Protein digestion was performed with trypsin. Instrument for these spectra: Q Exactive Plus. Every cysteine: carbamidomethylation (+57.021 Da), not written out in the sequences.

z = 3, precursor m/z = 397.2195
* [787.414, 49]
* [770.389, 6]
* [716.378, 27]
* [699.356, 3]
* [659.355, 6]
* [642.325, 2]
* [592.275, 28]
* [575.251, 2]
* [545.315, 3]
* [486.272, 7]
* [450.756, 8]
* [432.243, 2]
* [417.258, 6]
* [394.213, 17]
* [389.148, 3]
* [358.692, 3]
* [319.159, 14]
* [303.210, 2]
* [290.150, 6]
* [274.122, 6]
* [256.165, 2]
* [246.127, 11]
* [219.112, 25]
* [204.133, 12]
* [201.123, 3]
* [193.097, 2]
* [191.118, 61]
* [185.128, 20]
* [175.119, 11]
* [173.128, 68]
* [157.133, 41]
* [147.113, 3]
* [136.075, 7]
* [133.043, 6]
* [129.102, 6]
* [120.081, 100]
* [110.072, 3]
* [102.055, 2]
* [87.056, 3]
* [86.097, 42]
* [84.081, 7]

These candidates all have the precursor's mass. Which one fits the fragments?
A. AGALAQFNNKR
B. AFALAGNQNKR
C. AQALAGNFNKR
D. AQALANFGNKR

B
The number of matched b and y ions is 4 for A, 13 for B, 3 for C and 4 for D.

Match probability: 0.99
Interpreted peaks:
m/z 120.081: imm. F
m/z 191.118: a2
m/z 787.414: y7
m/z 86.097: imm. L/I
m/z 157.133: int. AL-CO
m/z 716.378: y6
m/z 219.112: b2
m/z 185.128: int. AL
m/z 394.213: y7^2
m/z 175.119: y1
m/z 450.756: y8^2
m/z 486.272: y9^2
m/z 84.081: imm. K-NH3
m/z 770.389: y7-NH3
m/z 290.150: b3
m/z 659.355: y5
m/z 417.258: y3
m/z 545.315: y4
m/z 87.056: imm. N
m/z 358.692: y6^2
m/z 699.356: y6-NH3
m/z 642.325: y5-NH3
m/z 256.165: int. ALA
m/z 303.210: y2